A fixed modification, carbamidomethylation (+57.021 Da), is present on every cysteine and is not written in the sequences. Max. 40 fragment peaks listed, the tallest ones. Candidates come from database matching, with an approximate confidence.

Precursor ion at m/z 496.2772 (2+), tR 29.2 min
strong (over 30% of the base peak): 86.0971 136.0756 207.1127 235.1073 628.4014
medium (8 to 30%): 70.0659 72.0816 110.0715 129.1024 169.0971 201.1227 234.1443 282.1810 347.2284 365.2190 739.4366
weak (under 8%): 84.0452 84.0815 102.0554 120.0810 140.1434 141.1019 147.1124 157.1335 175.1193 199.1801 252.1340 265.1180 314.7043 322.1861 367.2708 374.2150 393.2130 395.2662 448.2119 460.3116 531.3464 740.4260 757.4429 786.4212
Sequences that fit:
#1 AYEPAILSK, high
Chemical formula: C46H74N10O14; Backbone bonds with an ion: 7 of 8; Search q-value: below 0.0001; From protein: NAD-specific glutamate dehydrogenase GdhZ (gdhZ, A0A0H3C571); Position in protein: 253-261; Neutral mass: 990.540 Da; Order not fixed by the main ion series: A1-Y2
Labelled peaks:
70.07 → immonium P
84.05 → immonium E-H2O
84.08 → immonium K-NH3
86.10 → immonium L/I
102.06 → immonium E
129.10 → y1-H2O
136.08 → immonium Y
141.10 → int. PA-CO
147.11 → y1
169.10 → int. PA
201.12 → int. LS
207.11 → a2
234.14 → y2
235.11 → b2
282.18 → int. PAI
314.70 → y6^2
347.23 → y3
395.27 → int. PAIL
460.31 → y4
531.35 → y5
628.40 → y6
739.44 → y7-H2O
757.44 → y7

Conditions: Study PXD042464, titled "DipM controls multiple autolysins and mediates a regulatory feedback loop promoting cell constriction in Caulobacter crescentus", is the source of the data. This sample is of Caulobacter vibrioides origin. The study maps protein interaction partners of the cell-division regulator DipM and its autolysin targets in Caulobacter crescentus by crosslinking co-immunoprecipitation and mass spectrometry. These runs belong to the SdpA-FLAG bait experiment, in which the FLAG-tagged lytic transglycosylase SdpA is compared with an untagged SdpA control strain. The sample: strain: NA1000 derivative; material: cells; extract: anti-FLAG co-immunoprecipitation after formaldehyde crosslinking. Peptides were generated by digestion with trypsin. Setup: Q Exactive Plus, HCD.